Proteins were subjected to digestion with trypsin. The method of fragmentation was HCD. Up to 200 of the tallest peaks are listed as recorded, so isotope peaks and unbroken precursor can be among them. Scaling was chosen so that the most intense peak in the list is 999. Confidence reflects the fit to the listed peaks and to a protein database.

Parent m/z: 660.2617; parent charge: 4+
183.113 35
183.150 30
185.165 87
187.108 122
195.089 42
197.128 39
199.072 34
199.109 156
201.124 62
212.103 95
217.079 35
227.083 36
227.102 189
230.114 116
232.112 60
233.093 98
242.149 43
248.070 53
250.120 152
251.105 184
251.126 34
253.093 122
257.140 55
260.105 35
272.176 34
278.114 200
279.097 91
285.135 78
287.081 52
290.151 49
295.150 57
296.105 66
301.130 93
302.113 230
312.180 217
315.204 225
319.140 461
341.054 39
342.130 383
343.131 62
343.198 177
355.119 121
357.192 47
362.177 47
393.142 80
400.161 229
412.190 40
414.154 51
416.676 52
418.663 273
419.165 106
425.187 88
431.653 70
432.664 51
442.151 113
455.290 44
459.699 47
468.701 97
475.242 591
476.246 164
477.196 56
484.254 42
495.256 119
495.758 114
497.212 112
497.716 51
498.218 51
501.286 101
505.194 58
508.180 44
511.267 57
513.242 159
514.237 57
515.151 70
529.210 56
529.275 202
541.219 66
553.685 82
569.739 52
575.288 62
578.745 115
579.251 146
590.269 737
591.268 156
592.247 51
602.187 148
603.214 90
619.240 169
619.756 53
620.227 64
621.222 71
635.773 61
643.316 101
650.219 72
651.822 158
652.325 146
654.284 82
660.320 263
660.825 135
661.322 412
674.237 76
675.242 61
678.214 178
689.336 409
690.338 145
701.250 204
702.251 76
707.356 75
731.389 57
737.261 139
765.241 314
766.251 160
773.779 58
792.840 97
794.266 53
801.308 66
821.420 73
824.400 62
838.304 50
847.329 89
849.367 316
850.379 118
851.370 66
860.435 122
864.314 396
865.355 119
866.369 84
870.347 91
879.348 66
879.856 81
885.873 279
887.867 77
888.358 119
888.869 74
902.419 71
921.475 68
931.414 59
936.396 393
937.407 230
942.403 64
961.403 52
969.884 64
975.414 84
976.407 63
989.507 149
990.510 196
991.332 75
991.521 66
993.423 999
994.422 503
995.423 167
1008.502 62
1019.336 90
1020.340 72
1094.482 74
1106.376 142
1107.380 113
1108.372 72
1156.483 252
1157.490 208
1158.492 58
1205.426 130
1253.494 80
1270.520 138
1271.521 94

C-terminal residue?
Arginine, written R.

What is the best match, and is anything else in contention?
1. VSC(cam)GHC(cam)YPEDYNYGSC(cam)VDYHR - 99%

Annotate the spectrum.
187.108 b2, 195.089 internal GH, 199.109 internal PE-CO, 227.102 internal PE, 232.112 internal C(cam)V-CO, 248.070 internal SC(cam), 250.120 internal YN-CO, 251.105 internal DY-CO, 251.126 internal YN-CO M+1, 260.105 internal C(cam)V, 278.114 internal YN, 279.097 internal DY, 295.150 y2-NH3, 301.130 internal YH, 312.180 y2, 319.140 a3, 342.130 internal PED, 343.131 internal PED M+1, 355.119 internal C(cam)GH, 393.142 internal DYN, 416.676 y6-NH3^2, 425.187 y6^2, 432.664 b7^2, 442.151 internal SC(cam)GH, 459.699 y7-H2O^2, 468.701 y7^2, 475.242 y3, 476.246 y3 M+1, 497.212 y8^2, 497.716 y8^2 M+1, 498.218 y8^2 M+2, 505.194 internal YPED, 515.151 internal C(cam)GHC(cam), 541.219 b5, 569.739 y9-H2O^2, 578.745 y9^2, 579.251 y9^2 M+1, 590.269 y4, 591.268 y4 M+1, 592.247 y14^3, 603.214 b10^2, 619.240 internal PEDYN, 635.773 y10^2, 689.336 y5, 690.338 y5 M+1, 701.250 b6, 702.251 b6 M+1, 849.367 y6, 864.314 b7, 879.348 y14-NH3^2, 879.856 y14-NH3^2 M+1, 887.867 y14^2, 936.396 y7, 937.407 y7 M+1, 975.414 y8-H2O, 993.423 y8, 994.422 y8 M+1, 995.423 y8 M+2, 1156.483 y9, 1157.490 y9 M+1, 1158.492 y9 M+2, 1205.426 b10, 1253.494 y10-NH3, 1270.520 y10, 1271.521 y10 M+1

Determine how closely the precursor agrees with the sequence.
The m/z calculates to 660.2600, so the error is +2.6 ppm.

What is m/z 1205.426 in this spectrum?
Identity of m/z 1205.426: b10 - the first 10 residues (VSCGHCYPED), charge 1+.

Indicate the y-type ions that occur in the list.
y2, y3, y4, y5, y6, y7, y8, y9, y10 and y14.

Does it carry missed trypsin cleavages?
None were missed.